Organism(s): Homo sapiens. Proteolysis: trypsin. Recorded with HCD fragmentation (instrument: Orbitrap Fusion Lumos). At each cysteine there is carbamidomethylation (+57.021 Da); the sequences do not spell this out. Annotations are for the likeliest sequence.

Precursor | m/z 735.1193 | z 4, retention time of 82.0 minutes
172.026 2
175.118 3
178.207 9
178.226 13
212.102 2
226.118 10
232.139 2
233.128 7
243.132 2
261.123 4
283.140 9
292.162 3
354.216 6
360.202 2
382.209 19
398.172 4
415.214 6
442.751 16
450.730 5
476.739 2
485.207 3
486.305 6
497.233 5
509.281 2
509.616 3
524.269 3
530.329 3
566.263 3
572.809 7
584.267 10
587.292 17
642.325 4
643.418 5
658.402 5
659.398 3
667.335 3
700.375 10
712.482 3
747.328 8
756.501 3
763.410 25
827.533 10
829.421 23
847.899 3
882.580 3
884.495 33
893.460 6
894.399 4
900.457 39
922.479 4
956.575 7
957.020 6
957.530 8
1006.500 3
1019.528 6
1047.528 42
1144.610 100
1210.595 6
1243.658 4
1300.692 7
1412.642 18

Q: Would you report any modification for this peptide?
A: Yes. To be listed: a diglycine remnant of ubiquitin on K22.

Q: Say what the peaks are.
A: y1 at 175.118; int PQ at 226.118; y2 at 232.139; int PY-CO at 233.128; int EL at 243.132; int PY at 261.123; int PQG at 283.140; y9(3+) at 382.209; int FYS at 398.172; b7(2+) at 415.214; y7(2+) at 442.751; b8(2+) at 450.730; y13(3+) at 509.281; y13(3+) iso1 at 509.616; b9(2+) at 524.269; y9(2+) at 572.809; b5 at 587.292; int PQGVPY at 642.325; y5 at 658.402; b6 at 700.375; y13(2+) at 763.410; b7 at 829.421; b15(2+) at 847.899; y7 at 884.495; b8 at 900.457; a9 at 1019.528; b9 at 1047.528; y9 at 1144.610; b10 at 1210.595; y10 at 1243.658; y11 at 1300.692; b12 at 1412.642

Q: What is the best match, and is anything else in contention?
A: RGPFELEAFYSDPQGVPYPEAK(+114.04)IGR
Certainty: secure, 99%

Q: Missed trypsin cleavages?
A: 1 left uncut: after R1.

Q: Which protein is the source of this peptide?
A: Heat shock protein 105 kDa (HSPH1, Q92598), residues 437 to 461.

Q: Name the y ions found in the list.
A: y1, y2, y5, y7, y9, y10, y11 and y13.

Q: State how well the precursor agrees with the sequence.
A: The calculated value is m/z 735.1187, and the resulting error is +0.8 ppm.